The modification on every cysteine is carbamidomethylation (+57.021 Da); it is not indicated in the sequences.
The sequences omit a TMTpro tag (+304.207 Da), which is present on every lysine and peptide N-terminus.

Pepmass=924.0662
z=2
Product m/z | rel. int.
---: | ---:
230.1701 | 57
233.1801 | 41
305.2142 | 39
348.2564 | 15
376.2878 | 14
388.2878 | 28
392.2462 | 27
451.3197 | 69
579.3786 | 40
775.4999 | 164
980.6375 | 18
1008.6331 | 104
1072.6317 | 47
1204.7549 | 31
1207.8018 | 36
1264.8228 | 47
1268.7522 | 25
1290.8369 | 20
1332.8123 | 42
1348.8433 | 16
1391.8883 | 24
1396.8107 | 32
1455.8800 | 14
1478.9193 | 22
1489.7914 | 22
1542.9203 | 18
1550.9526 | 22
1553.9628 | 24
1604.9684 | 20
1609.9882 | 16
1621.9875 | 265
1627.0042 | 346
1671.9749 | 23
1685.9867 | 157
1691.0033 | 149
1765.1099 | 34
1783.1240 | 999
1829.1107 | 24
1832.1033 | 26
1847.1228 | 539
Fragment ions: y1 451.32 | y2 579.38 | y4 775.50 | y5 1207.80 | y7 1455.88 | b1 392.25 | b4 1072.63 | b6 1268.75 | b7 1396.81 | y6-CH4SO 1290.84 | y7-CH4SO 1391.89 | b4-CH4SO 1008.63 | b6-CH4SO 1204.75 | b7-CH4SO 1332.81 | prec 1847.12 | intact tag 305.21
Leading candidate: STM(+15.99)KPVQK (0.90)
PTMs: oxidation on M3 | Chemical formula: C63[13C]21H146N14[15N]6O22S | Calculated monoisotopic mass: 1846.1168 Da | Precursor mass error: +0.6 ppm | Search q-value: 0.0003 | Measured neutral mass: 1846.118 Da | Order not shown by the fragments: T2-M3, P5-V6

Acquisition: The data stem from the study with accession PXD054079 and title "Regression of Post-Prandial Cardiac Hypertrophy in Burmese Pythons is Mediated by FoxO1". Species sampled: Python bivittatus. Sample details: material: heart ventricle tissue; mixed: pooled feeding timepoints (TMT multiplex). Proteins were digested with trypsin. Instrument = Q Exactive HF-X. Fragments with a clear isotope pattern were recalculated as singly charged ions.